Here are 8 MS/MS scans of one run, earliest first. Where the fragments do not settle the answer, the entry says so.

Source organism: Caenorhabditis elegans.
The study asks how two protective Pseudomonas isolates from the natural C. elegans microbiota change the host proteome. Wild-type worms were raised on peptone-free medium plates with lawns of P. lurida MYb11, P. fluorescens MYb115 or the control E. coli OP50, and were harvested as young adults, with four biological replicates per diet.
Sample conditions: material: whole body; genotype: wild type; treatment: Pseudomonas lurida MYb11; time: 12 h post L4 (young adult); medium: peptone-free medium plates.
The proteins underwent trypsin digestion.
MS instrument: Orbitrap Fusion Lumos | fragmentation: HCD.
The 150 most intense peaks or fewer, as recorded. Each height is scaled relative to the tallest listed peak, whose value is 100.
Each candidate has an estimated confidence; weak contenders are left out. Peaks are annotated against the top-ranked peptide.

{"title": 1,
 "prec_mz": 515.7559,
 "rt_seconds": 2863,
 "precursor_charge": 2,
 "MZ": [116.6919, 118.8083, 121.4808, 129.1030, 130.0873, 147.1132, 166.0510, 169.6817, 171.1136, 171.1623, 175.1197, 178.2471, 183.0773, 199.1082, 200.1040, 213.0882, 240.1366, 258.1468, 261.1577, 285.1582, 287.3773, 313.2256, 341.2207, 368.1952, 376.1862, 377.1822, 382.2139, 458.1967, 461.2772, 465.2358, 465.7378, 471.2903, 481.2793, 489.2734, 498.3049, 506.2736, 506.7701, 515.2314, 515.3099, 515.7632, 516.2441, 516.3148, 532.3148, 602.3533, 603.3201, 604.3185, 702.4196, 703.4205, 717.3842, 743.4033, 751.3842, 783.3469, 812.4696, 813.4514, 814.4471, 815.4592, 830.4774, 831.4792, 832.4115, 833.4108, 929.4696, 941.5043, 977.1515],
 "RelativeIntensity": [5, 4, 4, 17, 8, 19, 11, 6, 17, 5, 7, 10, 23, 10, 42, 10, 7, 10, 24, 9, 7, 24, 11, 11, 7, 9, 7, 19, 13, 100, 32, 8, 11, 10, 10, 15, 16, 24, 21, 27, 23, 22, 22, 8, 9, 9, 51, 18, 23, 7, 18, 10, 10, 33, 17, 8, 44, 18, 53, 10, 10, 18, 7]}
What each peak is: 465.2358: y8++ | 832.4115: y7 | 465.7378: y8++ M+1 | 515.7632: precursor++ | 717.3842: y6 | 147.1132: y1 | 129.1030: y1-H2O | 171.1136: a2 | 489.2734: y4 | 258.1468: y2-H2O | 199.1082: b2 | 833.4108: y7 M+1 | 929.4696: y8 | 602.3533: y5 | 130.0873: y1-NH3
Candidate sequences: {"TPDDINVEK": 0.99}

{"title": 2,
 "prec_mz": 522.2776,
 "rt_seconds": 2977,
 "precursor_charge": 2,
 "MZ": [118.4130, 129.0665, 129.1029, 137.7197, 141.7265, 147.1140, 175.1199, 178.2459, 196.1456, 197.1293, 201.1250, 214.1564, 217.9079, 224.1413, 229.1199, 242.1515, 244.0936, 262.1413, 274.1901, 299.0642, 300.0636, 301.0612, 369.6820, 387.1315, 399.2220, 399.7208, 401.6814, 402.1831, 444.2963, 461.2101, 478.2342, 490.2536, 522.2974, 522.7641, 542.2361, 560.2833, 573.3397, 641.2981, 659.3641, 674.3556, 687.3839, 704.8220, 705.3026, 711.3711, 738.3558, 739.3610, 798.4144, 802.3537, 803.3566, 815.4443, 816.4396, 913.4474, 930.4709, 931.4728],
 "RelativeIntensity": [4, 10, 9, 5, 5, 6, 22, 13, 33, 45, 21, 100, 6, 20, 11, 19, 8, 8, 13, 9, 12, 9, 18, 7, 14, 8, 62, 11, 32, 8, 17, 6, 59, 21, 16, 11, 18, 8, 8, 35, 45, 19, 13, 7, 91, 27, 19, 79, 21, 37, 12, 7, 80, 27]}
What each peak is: 930.4709: y8 | 687.3839: y6 | 815.4443: y7 | 444.2963: y4 | 931.4728: y8 M+1 | 175.1199: y1 | 201.1250: a2 | 798.4144: y7-NH3 | 573.3397: y5 | 399.2220: y7-H2O++ | 274.1901: y2 | 229.1199: b2 | 399.7208: y7-H2O++ M+1 | 913.4474: y8-NH3
Candidate sequences: {"IDQNEGIVR": 0.99}

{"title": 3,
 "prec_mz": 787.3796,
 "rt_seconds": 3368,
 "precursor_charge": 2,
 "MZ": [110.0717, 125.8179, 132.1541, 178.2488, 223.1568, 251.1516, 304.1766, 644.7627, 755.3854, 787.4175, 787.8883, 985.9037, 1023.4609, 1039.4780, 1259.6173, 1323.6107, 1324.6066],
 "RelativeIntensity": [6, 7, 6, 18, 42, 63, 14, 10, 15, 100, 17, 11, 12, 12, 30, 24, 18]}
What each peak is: 251.1516: b2 | 223.1568: a2 | 1259.6173: y13-CH4SO | 1323.6107: y13 | 1324.6066: y13 M+1 | 755.3854: precursor-CH4SO++ | 304.1766: b3-H2O | 1023.4609: y9 | 1039.4780: b10 | 110.0717: imm H
Candidate sequences: {"HLASAATEEEVAM(ox)AK": 0.60, "another sequence or form": 0.40}

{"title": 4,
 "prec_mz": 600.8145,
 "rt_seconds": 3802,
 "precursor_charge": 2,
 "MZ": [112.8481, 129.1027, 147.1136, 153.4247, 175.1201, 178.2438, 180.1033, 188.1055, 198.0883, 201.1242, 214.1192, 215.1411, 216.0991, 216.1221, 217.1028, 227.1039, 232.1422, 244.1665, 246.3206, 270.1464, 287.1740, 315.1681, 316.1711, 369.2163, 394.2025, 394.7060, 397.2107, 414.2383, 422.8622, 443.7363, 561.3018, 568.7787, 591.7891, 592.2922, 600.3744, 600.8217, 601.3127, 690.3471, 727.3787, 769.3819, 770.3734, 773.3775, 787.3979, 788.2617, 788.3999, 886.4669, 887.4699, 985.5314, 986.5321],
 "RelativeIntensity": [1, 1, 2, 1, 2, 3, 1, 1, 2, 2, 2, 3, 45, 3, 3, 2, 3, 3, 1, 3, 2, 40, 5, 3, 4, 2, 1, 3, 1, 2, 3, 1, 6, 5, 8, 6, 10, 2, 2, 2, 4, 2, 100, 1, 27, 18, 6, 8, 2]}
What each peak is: 787.3979: y7 | 216.0991: b2 | 315.1681: b3 | 788.3999: y7 M+1 | 886.4669: y8 | 985.5314: y9 | 887.4699: y8 M+1 | 600.8217: precursor++ | 316.1711: b3 M+1 | 394.2025: y7++ | 770.3734: y7-NH3 | 561.3018: y5 | 414.2383: b4 | 232.1422: y2 | 217.1028: b2 M+1 | 986.5321: y9 M+1 | 227.1039: int(PE) | 201.1242: int(TV) | 443.7363: y8++ | 769.3819: y7-H2O | 690.3471: y6 | 287.1740: a3 | 394.7060: y7++ M+1 | 175.1201: y1 | 198.0883: b2-H2O | 214.1192: int(NV) | 188.1055: a2 | 397.2107: b4-NH3
Candidate sequences: {"TNVVPETVEGR": 0.99}

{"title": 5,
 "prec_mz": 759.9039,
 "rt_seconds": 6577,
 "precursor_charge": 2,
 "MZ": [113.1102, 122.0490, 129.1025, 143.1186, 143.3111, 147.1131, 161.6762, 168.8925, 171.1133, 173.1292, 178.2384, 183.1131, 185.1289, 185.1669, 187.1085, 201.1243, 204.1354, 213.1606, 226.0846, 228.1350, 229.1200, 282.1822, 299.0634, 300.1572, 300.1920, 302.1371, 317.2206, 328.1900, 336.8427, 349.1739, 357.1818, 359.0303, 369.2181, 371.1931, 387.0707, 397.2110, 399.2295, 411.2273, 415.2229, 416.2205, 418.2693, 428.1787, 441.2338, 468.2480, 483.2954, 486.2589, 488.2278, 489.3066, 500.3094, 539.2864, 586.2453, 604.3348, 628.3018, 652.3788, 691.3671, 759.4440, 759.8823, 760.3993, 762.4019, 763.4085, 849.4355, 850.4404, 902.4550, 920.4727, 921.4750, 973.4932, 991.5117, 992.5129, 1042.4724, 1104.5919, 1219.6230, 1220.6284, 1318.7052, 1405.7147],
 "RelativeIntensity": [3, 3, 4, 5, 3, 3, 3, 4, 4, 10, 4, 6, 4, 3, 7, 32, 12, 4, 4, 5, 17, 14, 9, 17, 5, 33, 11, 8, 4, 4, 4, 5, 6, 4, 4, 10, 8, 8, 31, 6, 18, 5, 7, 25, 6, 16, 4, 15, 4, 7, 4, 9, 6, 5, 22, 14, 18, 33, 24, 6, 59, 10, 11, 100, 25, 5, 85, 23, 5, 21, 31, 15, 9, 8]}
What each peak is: 920.4727: y10 | 991.5117: y11 | 849.4355: y9 | 302.1371: int(SVD) | 201.1243: b2 | 415.2229: b4 | 1219.6230: y13 | 921.4750: y10 M+1 | 762.4019: y8 | 992.5129: y11 M+1 | 691.3671: y7 | 1104.5919: y12 | 418.2693: y4 | 229.1200: int(DL) | 300.1572: int(DLA) | 1220.6284: y13 M+1 | 489.3066: y5 | 282.1822: b3-H2O | 204.1354: y2 | 317.2206: y3 | 902.4550: y10-H2O | 850.4404: y9 M+1 | 173.1292: a2 | 397.2110: b4-H2O | 1318.7052: y14 | 604.3348: y6 | 1405.7147: y15 | 328.1900: int(VDL) | 187.1085: y2-NH3 | 183.1131: b2-H2O | 416.2205: y9-H2O++ | 763.4085: y8 M+1 | 973.4932: y11-H2O | 652.3788: b7-H2O | 143.1186: int(LG-CO) | 300.1920: b3 | 371.1931: int(DLAA) | 129.1025: y1-H2O | 171.1133: int(LG) | 185.1289: int(LA) | 147.1131: y1
Candidate sequences: {"ISVDLAASASDATLGK": 0.99}

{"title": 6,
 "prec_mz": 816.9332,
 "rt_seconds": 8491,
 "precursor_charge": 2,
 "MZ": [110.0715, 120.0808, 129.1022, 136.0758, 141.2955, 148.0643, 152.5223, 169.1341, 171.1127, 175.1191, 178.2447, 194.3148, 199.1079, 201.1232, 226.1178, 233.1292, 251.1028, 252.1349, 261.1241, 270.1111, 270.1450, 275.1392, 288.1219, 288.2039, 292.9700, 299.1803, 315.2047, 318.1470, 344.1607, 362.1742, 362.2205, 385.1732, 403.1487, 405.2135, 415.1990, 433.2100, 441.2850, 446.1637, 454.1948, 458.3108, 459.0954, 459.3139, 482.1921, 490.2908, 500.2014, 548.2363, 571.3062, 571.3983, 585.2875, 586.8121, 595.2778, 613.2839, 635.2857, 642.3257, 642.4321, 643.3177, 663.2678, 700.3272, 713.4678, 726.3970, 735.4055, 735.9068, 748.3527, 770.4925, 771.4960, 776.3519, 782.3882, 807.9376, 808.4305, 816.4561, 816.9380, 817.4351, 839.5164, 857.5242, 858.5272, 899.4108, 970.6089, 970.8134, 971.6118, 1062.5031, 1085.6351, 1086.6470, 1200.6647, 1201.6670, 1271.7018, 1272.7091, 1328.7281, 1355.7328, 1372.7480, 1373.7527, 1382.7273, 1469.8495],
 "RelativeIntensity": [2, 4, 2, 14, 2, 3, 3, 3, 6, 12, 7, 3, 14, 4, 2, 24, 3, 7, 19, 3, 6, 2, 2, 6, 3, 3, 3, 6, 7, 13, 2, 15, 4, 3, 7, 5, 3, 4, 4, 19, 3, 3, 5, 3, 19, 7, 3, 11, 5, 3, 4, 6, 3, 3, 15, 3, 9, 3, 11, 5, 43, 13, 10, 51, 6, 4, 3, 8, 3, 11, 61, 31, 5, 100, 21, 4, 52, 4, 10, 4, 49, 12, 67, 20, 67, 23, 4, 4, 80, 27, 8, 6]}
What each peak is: 857.5242: y9 | 1372.7480: y14 | 1200.6647: y12 | 1271.7018: y13 | 816.9380: precursor++ | 970.6089: y10 | 770.4925: y8 | 1085.6351: y11 | 735.4055: y15++ | 817.4351: precursor++ M+1 | 1373.7527: y14 M+1 | 233.1292: a2 | 1272.7091: y13 M+1 | 858.5272: y9 M+1 | 1201.6670: y12 M+1 | 261.1241: b2 | 458.3108: y4 | 500.2014: int(PTADD) | 385.1732: int(PTAD) | 642.4321: y6 | 136.0758: imm Y | 199.1079: int(PT) | 362.1742: b3 | 735.9068: y15++ M+1 | 175.1191: y1 | 1086.6470: y11 M+1 | 571.3983: y5 | 713.4678: y7 | 971.6118: y10 M+1 | 748.3527: a7 | 663.2678: b6 | 807.9376: precursor-H2O++ | 415.1990: b4-H2O | 344.1607: b3-H2O | 252.1349: int(PTA-H2O) | 548.2363: b5 | 613.2839: int(PTADDL) | 771.4960: y8 M+1 | 171.1127: int(IG) | 270.1450: int(PTA) | 288.2039: y2 | 726.3970: y15-H2O++ | 839.5164: y9-H2O | 433.2100: b4 | 1355.7328: y14-NH3 | 201.1232: int(LS) | 776.3519: b7 | 403.1487: int(TADD) | 441.2850: y4-NH3 | 405.2135: a4 | 270.1111: int(TAD-H2O) | 459.3139: y4 M+1 | 288.1219: int(TAD)
Candidate sequences: {"YPTADDLSGAAIGLLR": 0.99}

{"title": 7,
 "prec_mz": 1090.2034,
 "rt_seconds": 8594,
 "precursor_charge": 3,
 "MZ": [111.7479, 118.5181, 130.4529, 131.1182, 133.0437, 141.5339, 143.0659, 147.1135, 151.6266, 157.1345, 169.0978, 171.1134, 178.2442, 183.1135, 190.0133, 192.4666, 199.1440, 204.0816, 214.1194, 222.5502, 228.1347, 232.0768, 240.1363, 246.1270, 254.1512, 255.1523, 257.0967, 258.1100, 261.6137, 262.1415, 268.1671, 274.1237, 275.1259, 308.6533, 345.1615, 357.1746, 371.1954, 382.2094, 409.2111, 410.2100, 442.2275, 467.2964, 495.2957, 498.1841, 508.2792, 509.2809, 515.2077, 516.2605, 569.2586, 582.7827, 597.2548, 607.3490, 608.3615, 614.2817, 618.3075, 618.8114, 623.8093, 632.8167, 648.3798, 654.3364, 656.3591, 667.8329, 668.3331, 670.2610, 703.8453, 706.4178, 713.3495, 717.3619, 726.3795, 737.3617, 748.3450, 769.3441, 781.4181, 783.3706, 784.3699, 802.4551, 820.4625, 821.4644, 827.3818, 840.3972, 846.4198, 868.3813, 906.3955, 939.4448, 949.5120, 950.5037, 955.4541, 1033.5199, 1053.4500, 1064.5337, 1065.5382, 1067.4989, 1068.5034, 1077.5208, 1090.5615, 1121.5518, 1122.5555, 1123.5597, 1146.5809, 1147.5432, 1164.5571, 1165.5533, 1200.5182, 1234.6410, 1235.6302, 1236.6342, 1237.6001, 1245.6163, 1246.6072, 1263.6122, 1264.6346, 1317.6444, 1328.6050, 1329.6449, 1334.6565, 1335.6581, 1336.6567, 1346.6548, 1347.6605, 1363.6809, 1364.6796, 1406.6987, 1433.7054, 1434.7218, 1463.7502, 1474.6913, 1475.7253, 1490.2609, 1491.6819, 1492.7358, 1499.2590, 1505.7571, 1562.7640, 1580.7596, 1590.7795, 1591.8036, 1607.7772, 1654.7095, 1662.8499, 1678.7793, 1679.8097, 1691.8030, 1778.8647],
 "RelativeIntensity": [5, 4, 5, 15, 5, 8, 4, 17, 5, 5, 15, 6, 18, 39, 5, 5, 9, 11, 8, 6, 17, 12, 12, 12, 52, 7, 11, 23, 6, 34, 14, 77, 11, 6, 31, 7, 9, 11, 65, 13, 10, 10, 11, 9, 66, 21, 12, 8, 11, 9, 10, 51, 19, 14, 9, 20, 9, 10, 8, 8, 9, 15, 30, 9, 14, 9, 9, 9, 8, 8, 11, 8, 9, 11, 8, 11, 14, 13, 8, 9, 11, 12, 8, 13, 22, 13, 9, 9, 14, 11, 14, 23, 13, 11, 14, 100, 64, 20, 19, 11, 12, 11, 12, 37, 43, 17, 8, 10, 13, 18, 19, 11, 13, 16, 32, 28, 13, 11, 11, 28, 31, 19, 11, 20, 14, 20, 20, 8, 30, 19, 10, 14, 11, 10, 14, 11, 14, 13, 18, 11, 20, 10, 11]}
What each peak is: 1121.5518: y10 | 274.1237: b2 | 508.2792: y4 | 409.2111: y3 | 1122.5555: y10 M+1 | 607.3490: y5 | 1234.6410: y11 | 262.1415: y2 | 1364.6796: y12 M+1 | 345.1615: b3 | 1491.6819: b14-NH3 | 1363.6809: y12 | 949.5120: y8 | 509.2809: y4 M+1 | 1123.5597: y10 M+2 | 1263.6122: y23-NH3++ | 147.1135: y1 | 1065.5382: b20-H2O++ | 268.1671: int(PAV) | 820.4625: y7 | 1607.7772: b15 | 821.4644: y7 M+1 | 240.1363: int(APA) | 246.1270: a2 | 1346.6548: y12-NH3 | 495.2957: int(PAVNL) | 382.2094: int(PAVN) | 1064.5337: y9 | 802.4551: y7-H2O | 275.1259: b2 M+1 | 1347.6605: y12-NH3 M+1 | 706.4178: y6 | 371.1954: int(QEI) | 133.0437: imm C(cam)
Candidate sequences: {"IC(cam)APAVNLLGHC(cam)DSVAVQEIGDENVVVFDK": 0.98}

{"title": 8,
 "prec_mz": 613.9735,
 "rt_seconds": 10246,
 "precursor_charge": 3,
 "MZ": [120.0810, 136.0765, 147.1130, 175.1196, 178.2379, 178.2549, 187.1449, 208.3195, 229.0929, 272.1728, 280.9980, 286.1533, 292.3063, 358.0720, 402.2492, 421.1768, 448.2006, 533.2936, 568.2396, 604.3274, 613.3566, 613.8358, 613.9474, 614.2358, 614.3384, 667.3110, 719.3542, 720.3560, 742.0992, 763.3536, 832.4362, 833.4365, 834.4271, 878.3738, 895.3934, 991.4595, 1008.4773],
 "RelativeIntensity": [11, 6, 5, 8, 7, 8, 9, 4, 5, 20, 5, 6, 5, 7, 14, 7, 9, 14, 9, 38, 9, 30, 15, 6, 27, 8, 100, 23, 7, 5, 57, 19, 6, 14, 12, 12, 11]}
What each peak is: 719.3542: y6 | 832.4362: y7 | 604.3274: y5 | 720.3560: y6 M+1 | 833.4365: y7 M+1 | 878.3738: b8-NH3 | 533.2936: y4 | 402.2492: y3 | 895.3934: b8 | 991.4595: b9-NH3 | 1008.4773: b9 | 120.0810: imm F | 568.2396: b5 | 175.1196: y1 | 667.3110: b6 | 421.1768: b4 | 286.1533: y2-NH3 | 229.0929: int(NN) | 763.3536: b7-H2O
Candidate sequences: {"TGFDFVNNLIDAMVQR": 0.99}